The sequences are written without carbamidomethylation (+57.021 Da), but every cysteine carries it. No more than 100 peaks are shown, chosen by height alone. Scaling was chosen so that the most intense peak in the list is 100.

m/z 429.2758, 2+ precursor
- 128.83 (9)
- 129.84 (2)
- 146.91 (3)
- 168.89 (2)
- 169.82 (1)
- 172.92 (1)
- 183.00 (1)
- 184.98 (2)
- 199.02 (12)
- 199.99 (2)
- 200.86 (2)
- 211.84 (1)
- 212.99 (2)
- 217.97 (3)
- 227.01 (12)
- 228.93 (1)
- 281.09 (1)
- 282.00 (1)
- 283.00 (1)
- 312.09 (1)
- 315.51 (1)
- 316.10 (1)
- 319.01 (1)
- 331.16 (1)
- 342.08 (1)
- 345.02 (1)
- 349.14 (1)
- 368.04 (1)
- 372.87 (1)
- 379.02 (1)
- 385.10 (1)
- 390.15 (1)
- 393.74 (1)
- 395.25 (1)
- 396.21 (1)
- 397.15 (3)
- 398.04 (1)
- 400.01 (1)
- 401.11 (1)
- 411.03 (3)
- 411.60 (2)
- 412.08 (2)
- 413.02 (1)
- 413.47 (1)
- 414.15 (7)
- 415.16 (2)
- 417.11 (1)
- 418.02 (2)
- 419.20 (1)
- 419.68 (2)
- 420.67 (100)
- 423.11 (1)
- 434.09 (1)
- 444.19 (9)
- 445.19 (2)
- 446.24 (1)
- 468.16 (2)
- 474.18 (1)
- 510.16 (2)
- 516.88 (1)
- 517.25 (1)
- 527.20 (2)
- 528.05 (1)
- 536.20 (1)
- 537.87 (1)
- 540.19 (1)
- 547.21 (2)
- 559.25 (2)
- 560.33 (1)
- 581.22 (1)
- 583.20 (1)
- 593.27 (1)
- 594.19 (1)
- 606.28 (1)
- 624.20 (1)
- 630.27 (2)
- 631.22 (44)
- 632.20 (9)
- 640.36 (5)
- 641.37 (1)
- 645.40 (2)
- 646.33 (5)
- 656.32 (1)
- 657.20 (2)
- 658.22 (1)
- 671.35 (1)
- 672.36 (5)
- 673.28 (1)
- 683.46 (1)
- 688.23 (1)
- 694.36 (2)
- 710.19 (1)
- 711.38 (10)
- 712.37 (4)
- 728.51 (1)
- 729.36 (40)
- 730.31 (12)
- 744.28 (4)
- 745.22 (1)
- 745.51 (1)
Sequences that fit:
#1 KGLDILAK (confidence 0.99)
Mods: none; Elemental formula: C39H72N10O11; Theoretical neutral mass: 856.5382 Da; Mass error: -1.3 ppm; Backbone bonds with an ion: 6 of 7; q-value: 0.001; Observed mass: 856.537 Da
Fragment assignments: 420.67 is p-18^2+, 729.36 is y7, 199.02 is b4-17^2+ or b4-18^2+, 730.31 is y7 iso1, 711.38 is b7, 444.19 is y4, 414.15 is b4, 640.36 is b6, 672.36 is y6, 146.91 is y1, 217.97 is y2, 397.15 is b4-17, 527.20 is b5, 510.16 is b5-17, 694.36 is b7-17, 445.19 is y4 iso1, 415.16 is b4 iso1, 641.37 is b6 iso1, 673.28 is y6 iso1, 398.04 is b4-17 iso1, 528.05 is b5 iso1

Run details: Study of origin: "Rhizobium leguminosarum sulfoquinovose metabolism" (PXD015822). The sample derives from Rhizobium cf. leguminosarum. The study examines how Rhizobium leguminosarum metabolises sulfoquinovose by comparing whole-cell proteomes of cultures grown with and without sulfoquinovose. Five biological replicates per growth condition were analysed by label-free quantification. Conditions of this sample: material: whole cell lysate; treatment: sulfoquinovose. Proteins were proteolysed with trypsin. The instrument was LTQ Orbitrap Elite, and the fragmentation method was CID. Fragment tolerance: 0.5 m/z.